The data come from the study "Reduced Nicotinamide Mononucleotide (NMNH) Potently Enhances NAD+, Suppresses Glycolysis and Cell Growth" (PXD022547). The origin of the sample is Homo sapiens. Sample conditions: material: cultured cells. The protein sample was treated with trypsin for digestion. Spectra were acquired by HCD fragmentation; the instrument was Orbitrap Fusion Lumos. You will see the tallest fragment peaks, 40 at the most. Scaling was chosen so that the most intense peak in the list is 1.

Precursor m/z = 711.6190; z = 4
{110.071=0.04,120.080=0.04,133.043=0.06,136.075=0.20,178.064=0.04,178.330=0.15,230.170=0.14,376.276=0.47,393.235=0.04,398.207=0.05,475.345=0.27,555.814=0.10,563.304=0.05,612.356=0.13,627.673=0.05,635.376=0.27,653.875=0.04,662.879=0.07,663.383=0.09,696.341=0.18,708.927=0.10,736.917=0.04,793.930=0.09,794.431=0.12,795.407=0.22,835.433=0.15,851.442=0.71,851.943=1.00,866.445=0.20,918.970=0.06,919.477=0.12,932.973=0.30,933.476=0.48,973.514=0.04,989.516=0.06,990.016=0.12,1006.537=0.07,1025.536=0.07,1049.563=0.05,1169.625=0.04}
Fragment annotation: immonium F 120.080, immonium C(cam) 133.043, immonium Y 136.075, cleaved tag 230.170, y1 376.276, b1 393.235, y4(2+) 398.207, y2 475.345, b6(2+) 555.814, b3-18 563.304, b7(2+) 612.356, y3 635.376, b8-18(2+) 653.875, b8(2+) 662.879, b8(2+) M+1 663.383, b4 696.341, b10(2+) 793.930, b10(2+) M+1 794.431, y4 795.407, b11(2+) 851.442, b11(2+) M+1 851.943, y5 866.445, b12(2+) 932.973, b12(2+) M+1 933.476, b13(2+) 989.516, b13(2+) M+1 990.016
Call: [+229.1629]-YSTN[+0.9840]GK[+229.1629]ITFDDYIAC[+57.0215]C[+57.0215]VK[+229.1629] - secure, 99%
Modified residues: a TMT 6/10/11-plex tag on the N-terminus, deamidation on N4, a TMT 6/10/11-plex tag on K6, carbamidomethylation on C15, carbamidomethylation on C16 and a TMT 6/10/11-plex tag on K18 | Molecular formula: C118[13C]12H202N25[15N]3O38S2 | Calculated mass: 2842.4490 Da | Bonds covered: 13 of 17 | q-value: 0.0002 | From protein: Sorcin (SRI, P30626) | Residues: 148-165 | Taxon: Homo sapiens | Residues whose order the peaks leave open: S2-N4, G5-K6, F9-D10